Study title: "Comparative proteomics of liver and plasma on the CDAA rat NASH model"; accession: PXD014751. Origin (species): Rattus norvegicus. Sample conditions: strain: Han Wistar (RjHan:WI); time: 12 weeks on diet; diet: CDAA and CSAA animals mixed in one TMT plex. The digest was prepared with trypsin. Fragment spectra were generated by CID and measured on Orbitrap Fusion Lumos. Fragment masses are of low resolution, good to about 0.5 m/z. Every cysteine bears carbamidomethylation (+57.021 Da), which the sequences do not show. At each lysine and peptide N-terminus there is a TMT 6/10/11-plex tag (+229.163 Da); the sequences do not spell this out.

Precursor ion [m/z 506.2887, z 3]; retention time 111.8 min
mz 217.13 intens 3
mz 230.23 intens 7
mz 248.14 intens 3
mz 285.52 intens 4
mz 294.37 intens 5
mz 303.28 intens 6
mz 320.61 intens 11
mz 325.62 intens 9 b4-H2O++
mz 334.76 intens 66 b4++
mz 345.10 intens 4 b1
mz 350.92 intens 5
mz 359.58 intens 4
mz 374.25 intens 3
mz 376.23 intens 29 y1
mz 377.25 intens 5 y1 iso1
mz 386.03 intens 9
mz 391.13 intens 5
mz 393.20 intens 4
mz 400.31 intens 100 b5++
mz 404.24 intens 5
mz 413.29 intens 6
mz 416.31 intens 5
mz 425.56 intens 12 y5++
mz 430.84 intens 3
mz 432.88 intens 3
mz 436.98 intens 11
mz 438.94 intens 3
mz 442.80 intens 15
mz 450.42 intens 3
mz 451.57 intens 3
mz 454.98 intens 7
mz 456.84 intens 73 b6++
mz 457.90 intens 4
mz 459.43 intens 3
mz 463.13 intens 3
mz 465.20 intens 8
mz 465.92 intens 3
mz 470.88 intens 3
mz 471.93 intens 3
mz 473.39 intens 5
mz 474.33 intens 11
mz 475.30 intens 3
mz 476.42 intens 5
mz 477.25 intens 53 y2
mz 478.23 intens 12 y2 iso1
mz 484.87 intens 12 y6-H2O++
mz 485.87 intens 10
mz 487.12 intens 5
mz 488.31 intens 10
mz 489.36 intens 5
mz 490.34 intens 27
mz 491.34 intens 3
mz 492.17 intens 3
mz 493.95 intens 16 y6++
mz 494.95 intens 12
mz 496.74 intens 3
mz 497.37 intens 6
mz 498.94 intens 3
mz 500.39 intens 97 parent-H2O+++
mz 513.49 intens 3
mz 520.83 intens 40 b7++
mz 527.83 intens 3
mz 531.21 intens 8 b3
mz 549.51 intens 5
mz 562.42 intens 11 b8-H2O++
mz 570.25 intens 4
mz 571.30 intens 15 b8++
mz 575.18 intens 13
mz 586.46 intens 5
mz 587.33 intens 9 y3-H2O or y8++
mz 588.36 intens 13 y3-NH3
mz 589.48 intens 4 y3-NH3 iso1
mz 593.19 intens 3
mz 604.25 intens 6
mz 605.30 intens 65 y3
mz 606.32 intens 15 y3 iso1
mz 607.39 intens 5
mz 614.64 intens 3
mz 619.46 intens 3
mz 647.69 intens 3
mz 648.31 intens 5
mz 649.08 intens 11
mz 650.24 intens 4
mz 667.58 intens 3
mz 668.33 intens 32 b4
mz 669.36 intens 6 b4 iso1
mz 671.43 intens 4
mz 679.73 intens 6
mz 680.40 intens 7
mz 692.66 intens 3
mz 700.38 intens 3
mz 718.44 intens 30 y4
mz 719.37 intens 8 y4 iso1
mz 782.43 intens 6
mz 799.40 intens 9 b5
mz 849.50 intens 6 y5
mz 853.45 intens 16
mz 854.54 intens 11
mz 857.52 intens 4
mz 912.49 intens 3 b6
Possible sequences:
1. DVSHMLQTK (99%)
Modified residues: only the fixed ones
Molecular formula: C60[13C]8H115N15[15N]2O19S
Calculated mass: 1515.8485 Da
Error: -2.8 ppm
Bond coverage: 7 of 8
Measured neutral mass: 1515.844 Da
Peptide ends: one end was not made by the enzyme
Order not shown by the fragments: V2-S3